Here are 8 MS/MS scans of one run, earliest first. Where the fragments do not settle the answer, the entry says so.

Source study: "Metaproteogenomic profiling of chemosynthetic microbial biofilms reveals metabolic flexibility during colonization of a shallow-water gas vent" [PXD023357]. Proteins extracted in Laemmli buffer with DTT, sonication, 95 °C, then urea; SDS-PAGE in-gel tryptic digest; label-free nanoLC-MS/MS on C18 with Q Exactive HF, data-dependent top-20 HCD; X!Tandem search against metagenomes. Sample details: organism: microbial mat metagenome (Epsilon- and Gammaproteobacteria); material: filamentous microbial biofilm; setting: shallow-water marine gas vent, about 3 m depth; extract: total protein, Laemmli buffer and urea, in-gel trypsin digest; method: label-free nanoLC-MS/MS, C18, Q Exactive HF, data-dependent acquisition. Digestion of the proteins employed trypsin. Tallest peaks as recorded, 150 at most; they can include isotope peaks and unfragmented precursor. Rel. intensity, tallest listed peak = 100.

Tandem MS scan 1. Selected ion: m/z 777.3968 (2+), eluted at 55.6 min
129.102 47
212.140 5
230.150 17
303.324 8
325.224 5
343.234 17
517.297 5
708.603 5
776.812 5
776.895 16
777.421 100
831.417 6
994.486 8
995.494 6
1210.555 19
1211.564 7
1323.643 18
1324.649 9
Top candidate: TKLSEYGEQLQEK at M+1 - good
Mods: none
Share of listed intensity explained: 61%
Stretches of unproven order: T1-K2, S4-E5, G7-Q9, L10-K13
Fragment ions: 129.102 y1-H2O; 212.140 b2-H2O; 230.150 b2; 325.224 b3-H2O; 343.234 b3; 517.297 y4; 776.895 precursor++; 831.417 y7; 994.486 y8; 995.494 y8 13C; 1210.555 y10; 1211.564 y10 13C; 1323.643 y11; 1324.649 y11 13C

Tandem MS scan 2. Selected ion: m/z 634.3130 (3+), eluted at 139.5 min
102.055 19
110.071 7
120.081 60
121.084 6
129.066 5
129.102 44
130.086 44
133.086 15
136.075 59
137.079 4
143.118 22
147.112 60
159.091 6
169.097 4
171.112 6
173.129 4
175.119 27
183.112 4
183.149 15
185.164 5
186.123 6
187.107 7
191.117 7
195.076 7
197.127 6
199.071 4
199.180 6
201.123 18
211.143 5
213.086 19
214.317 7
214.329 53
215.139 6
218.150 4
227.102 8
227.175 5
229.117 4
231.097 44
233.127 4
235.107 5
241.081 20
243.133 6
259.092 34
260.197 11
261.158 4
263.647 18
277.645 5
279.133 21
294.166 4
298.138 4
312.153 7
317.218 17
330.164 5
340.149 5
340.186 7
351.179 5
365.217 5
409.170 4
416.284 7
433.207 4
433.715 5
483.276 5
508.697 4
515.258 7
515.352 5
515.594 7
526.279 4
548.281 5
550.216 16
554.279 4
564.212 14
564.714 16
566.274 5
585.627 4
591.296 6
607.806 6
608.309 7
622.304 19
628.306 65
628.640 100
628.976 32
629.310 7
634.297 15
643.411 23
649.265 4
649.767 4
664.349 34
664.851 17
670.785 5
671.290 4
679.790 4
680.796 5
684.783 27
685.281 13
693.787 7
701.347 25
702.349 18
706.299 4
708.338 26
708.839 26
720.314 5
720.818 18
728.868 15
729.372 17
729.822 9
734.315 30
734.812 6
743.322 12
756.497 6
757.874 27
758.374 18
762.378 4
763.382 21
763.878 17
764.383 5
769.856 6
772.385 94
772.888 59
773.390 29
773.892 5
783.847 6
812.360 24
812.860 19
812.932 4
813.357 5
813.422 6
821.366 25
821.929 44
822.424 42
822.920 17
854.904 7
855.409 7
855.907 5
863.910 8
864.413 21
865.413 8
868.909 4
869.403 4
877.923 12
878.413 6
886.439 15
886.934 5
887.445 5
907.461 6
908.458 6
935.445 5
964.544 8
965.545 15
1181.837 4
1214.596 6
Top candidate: EEVSEIYAGEIGAVVGLK plus a calcium ion in place of two protons (+37.947 Da), site not determined - good
Fragment ions: 102.055 a1; 129.066 AG internal; 129.102 y1-H2O; 130.086 y1-NH3; 136.075 imm Y; 137.079 imm Y 13C; 143.118 IG-CO internal; 147.112 y1; 169.097 VS-H2O internal; 171.112 IG internal; 187.107 VS internal; 201.123 EV-CO internal; 215.139 EI-CO internal; 229.117 EV internal; 231.097 a2; 235.107 YA internal; 241.081 b2-H2O; 243.133 EI internal; 259.092 b2; 260.197 y2; 317.218 y3; 330.164 a3; 340.149 b3-H2O; 416.284 y4; 515.258 y15+++; 515.352 y5; 515.594 y15+++ 13C; 526.279 y11++; 548.281 y16+++; 591.296 y17+++; 607.806 y12++; 608.309 y12++ 13C; 628.306 precursor-H2O+++; 628.640 precursor-NH3+++; 628.976 precursor-NH3+++ 13C; 629.310 precursor-NH3+++ 13C2; 643.411 y7; 664.349 y13++; 664.851 y13++ 13C; 728.868 y14++; 729.372 y14++ 13C; 756.497 y8; 763.382 y15-H2O++; 763.878 y15-H2O++ 13C; 764.383 y15-H2O++ 13C2; 772.385 y15++; 772.888 y15++ 13C; 773.390 y15++ 13C2; 773.892 y15++ 13C3; 877.923 y17-NH3++; 886.439 y17++; 886.934 y17++ 13C; 1214.596 y12

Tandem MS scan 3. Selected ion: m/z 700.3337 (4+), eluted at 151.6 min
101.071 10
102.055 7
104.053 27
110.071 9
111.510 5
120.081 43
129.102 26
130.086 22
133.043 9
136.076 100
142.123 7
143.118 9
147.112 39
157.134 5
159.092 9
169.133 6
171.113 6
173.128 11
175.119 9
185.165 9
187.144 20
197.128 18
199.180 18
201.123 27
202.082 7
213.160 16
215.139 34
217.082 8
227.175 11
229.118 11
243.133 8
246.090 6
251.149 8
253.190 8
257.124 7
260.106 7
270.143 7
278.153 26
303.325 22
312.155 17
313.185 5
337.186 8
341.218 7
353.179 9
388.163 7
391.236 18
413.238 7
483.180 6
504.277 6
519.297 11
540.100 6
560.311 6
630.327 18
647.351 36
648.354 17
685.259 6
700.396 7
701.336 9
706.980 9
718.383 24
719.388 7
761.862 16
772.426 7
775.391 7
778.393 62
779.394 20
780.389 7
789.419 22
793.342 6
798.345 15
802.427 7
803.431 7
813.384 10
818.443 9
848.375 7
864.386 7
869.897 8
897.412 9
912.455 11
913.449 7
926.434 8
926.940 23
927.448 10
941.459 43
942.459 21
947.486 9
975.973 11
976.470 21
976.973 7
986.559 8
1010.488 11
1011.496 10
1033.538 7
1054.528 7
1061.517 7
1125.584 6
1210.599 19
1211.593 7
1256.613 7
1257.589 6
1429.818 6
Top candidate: LTSSPSC(cam)IVLSEHDM(ox)ALYMQQLMK - fair; LTSSPSC(cam)IVLSEH(ox)DMALYMQQLMK - speculative; LTSSP(ox)SC(cam)IVLSEHDMALYMQQLMK - speculative
Too few site-determining ions to place the modification firmly.
Fragment ions for the leading candidate: 101.071 imm Q; 102.055 imm E; 104.053 imm M; 110.071 imm H; 129.102 y1-H2O; 130.086 y1-NH3; 133.043 imm C(cam); 136.076 imm Y; 147.112 y1; 173.128 LS-CO internal; 185.165 IV-CO internal; 187.144 a2; 197.128 b2-H2O; 201.123 LS internal; 213.160 IV internal; 215.139 b2; 217.082 SE internal; 257.124 QQ internal; 260.106 MQ internal; 278.153 y2; 388.163 MQQ internal; 391.236 y3; 519.297 y4; 630.327 y5-NH3; 647.351 y5; 648.354 y5 13C; 778.393 y6; 779.394 y6 13C; 941.459 y7; 942.459 y7 13C; 1054.528 y8; 1125.584 y9; 1256.613 b12-H2O

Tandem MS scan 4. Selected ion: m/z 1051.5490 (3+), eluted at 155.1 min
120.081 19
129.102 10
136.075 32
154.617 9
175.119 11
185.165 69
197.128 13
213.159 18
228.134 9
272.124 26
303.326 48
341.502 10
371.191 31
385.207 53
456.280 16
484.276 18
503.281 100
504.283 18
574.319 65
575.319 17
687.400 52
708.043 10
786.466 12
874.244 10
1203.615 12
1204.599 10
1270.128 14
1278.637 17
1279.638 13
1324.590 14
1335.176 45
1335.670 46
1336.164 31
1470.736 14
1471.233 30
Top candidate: VIDGVIQDEIVYLTATQEEDLVIAPASTK with a sodium ion in place of a proton (+21.982 Da); the site is not settled - tentative
Fragment ions: 129.102 y1-H2O; 136.075 imm Y; 185.165 a2; 213.159 b2; 272.124 DGV internal; 385.207 b4; 456.280 a5; 484.276 b5; 503.281 y5; 504.283 y5 13C; 574.319 y6; 575.319 y6 13C; 687.400 y7; 786.466 y8; 1203.615 b11; 1270.128 y23-NH3++; 1278.637 y23++; 1335.176 y24++; 1335.670 y24++ 13C; 1336.164 y24++ 13C2; 1470.736 y27++; 1471.233 y27++ 13C

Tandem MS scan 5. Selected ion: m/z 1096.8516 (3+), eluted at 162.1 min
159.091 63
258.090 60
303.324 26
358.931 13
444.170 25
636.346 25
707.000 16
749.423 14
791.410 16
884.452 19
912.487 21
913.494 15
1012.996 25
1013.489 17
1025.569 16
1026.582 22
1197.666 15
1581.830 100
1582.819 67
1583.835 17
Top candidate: MSNSAGMADLWVPC(cam)WPGTETALYLYLANR at M+1 - good
Mods: carbamidomethylation on C14
Share of listed intensity explained: 73%
Stretches of unproven order: M1-V12, P13-C14, P16-E19, T20-A21, Y25-R29
Fragment ions: 159.091 imm W; 258.090 PC(cam) internal; 444.170 PC(cam)W internal; 636.346 y5; 749.423 y6; 791.410 y14++; 884.452 y15++; 912.487 y7; 913.494 y7 13C; 1012.996 y17++; 1013.489 y17++ 13C; 1025.569 y8; 1197.666 y10; 1581.830 y14

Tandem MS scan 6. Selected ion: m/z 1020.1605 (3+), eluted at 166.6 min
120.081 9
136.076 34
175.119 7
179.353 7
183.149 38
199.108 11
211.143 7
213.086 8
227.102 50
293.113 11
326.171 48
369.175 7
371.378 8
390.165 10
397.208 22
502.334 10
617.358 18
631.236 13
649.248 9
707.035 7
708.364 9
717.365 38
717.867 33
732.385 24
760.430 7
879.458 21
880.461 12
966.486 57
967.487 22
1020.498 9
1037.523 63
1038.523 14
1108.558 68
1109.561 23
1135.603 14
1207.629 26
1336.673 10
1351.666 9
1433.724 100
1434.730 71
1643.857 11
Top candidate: no reliable match

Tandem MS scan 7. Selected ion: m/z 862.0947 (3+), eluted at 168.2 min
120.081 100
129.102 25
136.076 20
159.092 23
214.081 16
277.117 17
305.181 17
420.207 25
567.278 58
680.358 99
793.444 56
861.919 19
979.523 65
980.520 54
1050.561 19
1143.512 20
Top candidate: none found

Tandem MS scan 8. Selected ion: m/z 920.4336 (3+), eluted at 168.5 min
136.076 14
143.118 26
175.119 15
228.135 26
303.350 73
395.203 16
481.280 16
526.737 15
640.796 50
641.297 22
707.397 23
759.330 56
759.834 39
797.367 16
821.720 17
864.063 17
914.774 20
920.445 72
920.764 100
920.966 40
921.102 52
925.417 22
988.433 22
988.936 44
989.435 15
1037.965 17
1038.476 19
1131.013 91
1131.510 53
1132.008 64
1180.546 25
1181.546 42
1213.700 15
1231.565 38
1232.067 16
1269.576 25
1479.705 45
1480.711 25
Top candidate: GLGATVWVTEIDPIC(cam)ALQAAMEGYR and a calcium ion in place of two protons (+37.947 Da), position not fixed by the fragments - tentative
Fragment ions: 136.076 imm Y; 143.118 a2; 175.119 y1; 228.135 b3; 395.203 y3; 481.280 b6-H2O; 797.367 y7; 914.774 precursor-NH3+++; 925.417 y8; 988.433 y17++; 988.936 y17++ 13C; 989.435 y17++ 13C2; 1037.965 y18++; 1131.013 y19++; 1131.510 y19++ 13C; 1132.008 y19++ 13C2; 1180.546 y20++; 1269.576 y11; 1479.705 y13; 1480.711 y13 13C